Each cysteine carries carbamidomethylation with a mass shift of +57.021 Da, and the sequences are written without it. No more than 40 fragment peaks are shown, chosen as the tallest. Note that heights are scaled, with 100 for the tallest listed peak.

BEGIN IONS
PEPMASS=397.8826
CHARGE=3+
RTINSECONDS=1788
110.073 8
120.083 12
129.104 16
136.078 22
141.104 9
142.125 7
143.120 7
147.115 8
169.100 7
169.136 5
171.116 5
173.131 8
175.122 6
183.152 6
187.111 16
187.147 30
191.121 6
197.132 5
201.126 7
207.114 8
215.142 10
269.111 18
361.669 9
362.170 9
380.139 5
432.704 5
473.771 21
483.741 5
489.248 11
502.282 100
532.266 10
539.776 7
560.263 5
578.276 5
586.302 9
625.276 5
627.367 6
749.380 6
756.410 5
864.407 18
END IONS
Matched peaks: 187.147 [a2] | 864.407 [y7] | 129.104 [y1-18] | 489.248 [y8^2+] | 215.142 [b2] | 147.115 [y1] | 539.776 [y9^2+] | 749.380 [y6] | 197.132 [b2-18] | 432.704 [y7^2+]
Rank 1: LTLDEEEKSK (0.99)
Molecular formula: C50H86N12O21; Matched intensity: 25%; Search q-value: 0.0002; Protein: Formamidopyrimidine-DNA glycosylase (mutM, A0A1D2JZZ8); Location: 82-91; Protein's organism: Brochothrix thermosphacta; Observed mass: 1190.626 Da; Order taken from the database: E5-S9

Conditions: Digestion enzyme: trypsin. Acquisition: HCD on Q Exactive HF-X.